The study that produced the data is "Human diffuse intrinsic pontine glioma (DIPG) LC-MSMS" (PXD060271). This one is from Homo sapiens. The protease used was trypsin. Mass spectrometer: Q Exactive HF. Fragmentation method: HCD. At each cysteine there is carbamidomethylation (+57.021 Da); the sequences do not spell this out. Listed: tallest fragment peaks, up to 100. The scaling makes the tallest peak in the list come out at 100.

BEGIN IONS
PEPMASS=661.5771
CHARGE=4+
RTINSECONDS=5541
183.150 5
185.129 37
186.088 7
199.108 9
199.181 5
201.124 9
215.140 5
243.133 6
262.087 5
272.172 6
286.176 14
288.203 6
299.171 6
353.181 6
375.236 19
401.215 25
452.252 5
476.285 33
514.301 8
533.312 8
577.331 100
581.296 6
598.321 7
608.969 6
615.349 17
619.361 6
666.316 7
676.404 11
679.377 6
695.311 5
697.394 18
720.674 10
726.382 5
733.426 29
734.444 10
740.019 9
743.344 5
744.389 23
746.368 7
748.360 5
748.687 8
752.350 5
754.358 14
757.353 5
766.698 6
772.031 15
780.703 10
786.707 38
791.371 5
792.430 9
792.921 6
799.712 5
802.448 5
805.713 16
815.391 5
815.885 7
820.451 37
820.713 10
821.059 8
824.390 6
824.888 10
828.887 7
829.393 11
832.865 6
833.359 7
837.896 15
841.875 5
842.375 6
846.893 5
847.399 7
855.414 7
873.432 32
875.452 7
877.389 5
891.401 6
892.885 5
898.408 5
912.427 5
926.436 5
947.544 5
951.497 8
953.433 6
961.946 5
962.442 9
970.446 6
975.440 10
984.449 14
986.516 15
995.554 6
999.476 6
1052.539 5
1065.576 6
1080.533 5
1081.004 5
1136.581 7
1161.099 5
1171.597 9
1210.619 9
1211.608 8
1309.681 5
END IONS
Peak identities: y(2) +LR (288.203); y(3) +S (375.236); y(4) +T (476.285); y(5) +T (577.331); y(6) +V (676.404); y(7) +G (733.426); y(8) +S (820.451); y(9) +M (951.497); y(10) +T (1052.539); y(12) +SA (1210.619); y(13) +V (1309.681); y(19)+++ (666.316); y(20)++ +Y (1080.533); y(20)+++ (720.674); y(21)+++ +T (754.358); y(22)+++ +P (786.707); b(2) +LA (185.129); b(3) +T (286.176); b(9) (970.446); b(16)++ (846.893); b(17)++ +M (912.427); b(19)++ +SG (984.449); y(8)-H2O (802.448); y(18)-NH3++ (961.946); b(14)-NH3++ (752.350); b(16)-H2O++ (837.896); b(19)-H2O++ (975.440); internal TP (199.108); internal VT (201.124); b(16)++ isotope (847.399); y(18)-NH3++ isotope (962.442)
Ranking: {"LATPTYGDLNHLVSATMSGVTTSLR plus a potassium ion in place of a proton (+37.956 Da), site not determined": "strong, 90%"}